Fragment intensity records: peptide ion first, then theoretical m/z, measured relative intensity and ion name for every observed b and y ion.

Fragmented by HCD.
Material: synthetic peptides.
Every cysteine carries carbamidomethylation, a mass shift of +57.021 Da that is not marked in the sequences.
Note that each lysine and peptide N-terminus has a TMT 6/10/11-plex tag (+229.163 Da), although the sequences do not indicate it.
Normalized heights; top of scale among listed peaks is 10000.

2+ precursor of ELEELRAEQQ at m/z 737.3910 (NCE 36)
1. mass=147.076, height=4800 y1
2. mass=275.135, height=1067 y2
3. mass=359.213, height=8398 b1
4. mass=472.297, height=2400 b2
5. mass=500.287, height=4534 b6++
6. mass=535.806, height=800 b7++
7. mass=600.327, height=6934 b8++
8. mass=601.339, height=5864 b3
9. mass=664.356, height=4934 b9++
10. mass=730.382, height=10000 b4
11. mass=744.400, height=6934 y6
12. mass=843.466, height=2932 b5
13. mass=873.442, height=2400 y7
14. mass=1002.485, height=1866 y8
15. mass=1115.569, height=3733 y9

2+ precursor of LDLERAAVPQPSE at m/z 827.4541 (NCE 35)
1. mass=148.060, height=200 y1
2. mass=235.092, height=2400 y2
3. mass=332.145, height=10000 y3
4. mass=343.254, height=1600 b1
5. mass=458.281, height=3101 b2
6. mass=460.204, height=300 y4
7. mass=464.277, height=300 b6++
8. mass=499.795, height=1700 b7++
9. mass=549.329, height=2600 b8++
10. mass=557.257, height=1899 y5
11. mass=571.365, height=600 b3
12. mass=597.856, height=1600 b9++
13. mass=656.325, height=300 y6
14. mass=661.885, height=4800 b10++
15. mass=700.408, height=700 b4
16. mass=710.411, height=500 b11++
17. mass=753.927, height=800 b12++
18. mass=856.509, height=300 b5
19. mass=927.546, height=300 b6
20. mass=954.500, height=500 y9
21. mass=998.583, height=1100 b7
22. mass=1083.543, height=100 y10
23. mass=1097.652, height=2300 b8
24. mass=1196.627, height=900 y11
25. mass=1311.654, height=500 y12
26. mass=1322.763, height=1000 b10

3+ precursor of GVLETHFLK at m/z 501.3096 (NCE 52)
1. mass=287.192, height=5400 b1
2. mass=376.276, height=4700 y1
3. mass=386.260, height=10000 b2
4. mass=489.360, height=2800 y2
5. mass=499.344, height=4900 b3
6. mass=628.387, height=4199 b4
7. mass=636.428, height=1100 y3
8. mass=729.434, height=700 b5